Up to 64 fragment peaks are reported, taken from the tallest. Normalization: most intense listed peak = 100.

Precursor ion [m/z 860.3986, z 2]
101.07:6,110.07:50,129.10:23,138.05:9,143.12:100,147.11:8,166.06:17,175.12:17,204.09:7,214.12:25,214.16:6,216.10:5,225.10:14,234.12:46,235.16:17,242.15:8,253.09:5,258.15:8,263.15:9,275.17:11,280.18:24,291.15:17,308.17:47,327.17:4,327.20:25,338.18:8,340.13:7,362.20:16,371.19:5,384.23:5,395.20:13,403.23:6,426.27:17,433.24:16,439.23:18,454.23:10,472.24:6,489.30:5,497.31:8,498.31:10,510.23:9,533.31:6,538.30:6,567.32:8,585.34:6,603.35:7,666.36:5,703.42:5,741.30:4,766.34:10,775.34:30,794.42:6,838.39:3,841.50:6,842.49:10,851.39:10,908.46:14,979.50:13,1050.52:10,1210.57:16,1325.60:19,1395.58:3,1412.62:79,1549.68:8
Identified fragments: 101.07 -> Imm-Q, 110.07 -> Imm-H, 143.12 -> a1, 175.12 -> y1, 225.10 -> internal HS, 280.18 -> a2, 308.17 -> b2, 338.18 -> y2, 340.13 -> internal HSD, 395.20 -> b3, 439.23 -> y3, 510.23 -> b4, 538.30 -> y4, 666.36 -> y5, 741.30 -> b6, 766.34 -> y13-H2O++, 775.34 -> y13++, 794.42 -> y6, 851.39 -> precursor-H2O++, 908.46 -> y7, 979.50 -> y8, 1050.52 -> y9, 1210.57 -> y10, 1325.60 -> y11, 1395.58 -> y12-NH3, 1412.62 -> y12, 1549.68 -> y13
Hits: {"[Carbamidomethyl]-IHSDC[Carbamidomethyl]AANQQVTYR": "85%"}
Theoretical neutral mass: 1718.7795 Da
Precursor error: +1.8 ppm
Cleavages seen: 13 of 13
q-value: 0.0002
Organism: Homo sapiens

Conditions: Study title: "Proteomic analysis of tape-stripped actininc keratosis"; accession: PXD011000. The sample was obtained from Homo sapiens. Recorded for this sample: material: skin stratum corneum (tape strip); clinical group: actinic keratosis lesion. Digested with trypsin. The fragmentation method was HCD, and the measurements were made on Q Exactive.